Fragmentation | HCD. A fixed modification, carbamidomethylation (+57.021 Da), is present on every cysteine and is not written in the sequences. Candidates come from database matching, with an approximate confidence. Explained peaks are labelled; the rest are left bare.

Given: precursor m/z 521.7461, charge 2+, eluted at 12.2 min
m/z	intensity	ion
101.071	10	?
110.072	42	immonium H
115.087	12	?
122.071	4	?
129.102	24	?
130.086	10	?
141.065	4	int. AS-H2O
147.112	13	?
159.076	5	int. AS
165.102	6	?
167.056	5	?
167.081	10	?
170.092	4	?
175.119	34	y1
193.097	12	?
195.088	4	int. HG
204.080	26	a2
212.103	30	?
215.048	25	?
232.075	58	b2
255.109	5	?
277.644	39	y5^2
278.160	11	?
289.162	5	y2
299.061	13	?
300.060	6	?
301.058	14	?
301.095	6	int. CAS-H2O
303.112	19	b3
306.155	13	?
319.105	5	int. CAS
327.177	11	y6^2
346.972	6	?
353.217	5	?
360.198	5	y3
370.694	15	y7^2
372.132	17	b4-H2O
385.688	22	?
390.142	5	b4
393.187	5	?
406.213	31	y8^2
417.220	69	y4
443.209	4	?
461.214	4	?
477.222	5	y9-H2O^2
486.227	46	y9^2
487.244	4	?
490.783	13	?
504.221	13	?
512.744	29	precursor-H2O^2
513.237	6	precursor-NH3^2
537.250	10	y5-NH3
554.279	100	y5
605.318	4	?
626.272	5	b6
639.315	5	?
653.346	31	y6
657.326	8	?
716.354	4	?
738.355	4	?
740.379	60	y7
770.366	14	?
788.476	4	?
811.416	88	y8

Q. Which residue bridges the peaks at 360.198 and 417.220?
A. The gap is 57.022, which matches glycine (G), residue mass 57.021.

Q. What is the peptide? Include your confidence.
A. ACASVHGANR
Confidence: confident, 99%

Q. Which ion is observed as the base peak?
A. m/z 554.279 is assigned as y5, that is, the last 5 residues (HGANR), charge 1+.

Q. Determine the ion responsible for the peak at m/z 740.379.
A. m/z 740.379 = y7; the last 7 residues (SVHGANR), charge 1+.

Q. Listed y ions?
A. y1, y2, y3, y4, y5, y6, y7, y8 and y9.